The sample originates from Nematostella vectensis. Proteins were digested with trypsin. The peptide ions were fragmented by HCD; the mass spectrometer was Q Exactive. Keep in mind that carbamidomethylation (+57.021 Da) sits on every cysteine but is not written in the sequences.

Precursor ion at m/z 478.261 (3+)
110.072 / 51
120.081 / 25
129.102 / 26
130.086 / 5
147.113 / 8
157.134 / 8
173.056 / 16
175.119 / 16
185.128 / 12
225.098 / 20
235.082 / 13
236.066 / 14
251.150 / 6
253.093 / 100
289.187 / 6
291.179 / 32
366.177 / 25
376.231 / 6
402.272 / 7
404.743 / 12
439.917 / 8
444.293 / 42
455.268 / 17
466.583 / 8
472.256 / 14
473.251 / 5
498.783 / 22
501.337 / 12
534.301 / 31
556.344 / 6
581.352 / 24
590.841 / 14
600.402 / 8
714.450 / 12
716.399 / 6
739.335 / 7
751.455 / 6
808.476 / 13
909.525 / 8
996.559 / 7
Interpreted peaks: b2 253.093, immonium H 110.072, y4 444.293, y5(2+) 291.179, y11(2+) 534.301, b3 366.177, y5 581.352, y10(2+) 498.783, a2 225.098, y9(2+) 455.268, y1 175.119, prec-H2O(3+) 472.256, y12(2+) 590.841, b2-H2O 235.082, y8 808.476, internal-LA 185.128, y8(2+) 404.743, y13(3+) 439.917, internal-LA-CO 157.134, y9 909.525, y10 996.559, b8 739.335, internal-HL 251.150, y7 751.455, y7(2+) 376.231
Assignment: DHLASTGGLHGLVR, 99%
PTMs: none
Calculated mass: 1431.7583 Da
Intensity explained: 76%
Cleavages seen: 11 of 13
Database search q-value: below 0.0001
Protein's organism: Nematostella vectensis
Observed mass: 1431.761 Da
Stretches of unproven order: G11-V13